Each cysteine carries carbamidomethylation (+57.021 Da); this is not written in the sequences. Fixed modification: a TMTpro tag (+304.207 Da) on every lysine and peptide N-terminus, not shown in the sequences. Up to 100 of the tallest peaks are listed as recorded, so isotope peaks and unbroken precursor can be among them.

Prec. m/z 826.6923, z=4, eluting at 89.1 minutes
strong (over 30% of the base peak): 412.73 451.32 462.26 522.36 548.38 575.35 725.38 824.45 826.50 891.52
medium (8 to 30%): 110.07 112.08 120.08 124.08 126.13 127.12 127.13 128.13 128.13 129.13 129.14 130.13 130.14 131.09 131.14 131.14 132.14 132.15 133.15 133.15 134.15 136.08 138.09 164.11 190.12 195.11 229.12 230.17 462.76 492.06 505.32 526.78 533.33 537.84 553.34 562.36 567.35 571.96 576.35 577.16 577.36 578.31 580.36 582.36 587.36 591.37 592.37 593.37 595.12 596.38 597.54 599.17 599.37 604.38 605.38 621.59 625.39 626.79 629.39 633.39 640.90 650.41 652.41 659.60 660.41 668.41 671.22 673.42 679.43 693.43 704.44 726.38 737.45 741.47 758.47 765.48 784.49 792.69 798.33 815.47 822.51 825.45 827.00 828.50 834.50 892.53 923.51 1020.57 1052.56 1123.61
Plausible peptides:
#1 SADFVVEAIGDDVGTLGFSVEGPSQAK, probability 90%
Modifications: only the fixed ones | Formula: C134[13C]14H233N31[15N]4O49 | Theoretical neutral mass: 3302.7167 Da | From protein: Filamin-A (FLNA, P21333) | Organism: Homo sapiens
Annotated peaks: y1 +K = 451.32, y2 +A = 522.36, y3 +Q = 650.41, y4 +S = 737.45, y5 +P = 834.50, y6 +G = 891.52, y7 +E = 1020.57, b3 +SAD = 578.31, b4 +F = 725.38, b5 +V = 824.45, b6 +V = 923.51, b7 +E = 1052.56, b8 +A = 1123.61, y3-NH3 = 633.39, Imm-F = 120.08, reporter ion = 126.13, reporter ion = 127.12, reporter ion = 127.13, reporter ion = 128.13, reporter ion = 128.13, reporter ion = 129.13, reporter ion = 129.14, reporter ion = 130.13, reporter ion = 130.14, reporter ion = 131.14, reporter ion = 131.14, reporter ion = 132.14, reporter ion = 132.15, reporter ion = 133.15, reporter ion = 133.15, reporter ion = 134.15, b4 M+1 = 726.38, b5 M+1 = 825.45, y6 M+1 = 892.53

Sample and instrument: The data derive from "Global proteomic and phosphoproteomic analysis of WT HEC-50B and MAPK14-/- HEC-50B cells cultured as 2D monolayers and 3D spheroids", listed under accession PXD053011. The biological source of the sample is Homo sapiens. Conditions of this sample: strain: HEC-50B; material: cells; time: 12 days culture; extract: phosphopeptides (Fe-NTA enrichment); mixed conditions: wild type and MAPK14 knockout, 2D monolayer and 3D spheroid; fraction: 3. The peptides result from digestion with trypsin. Mass spectrometer: Orbitrap Exploris 480. Fragmentation method: HCD.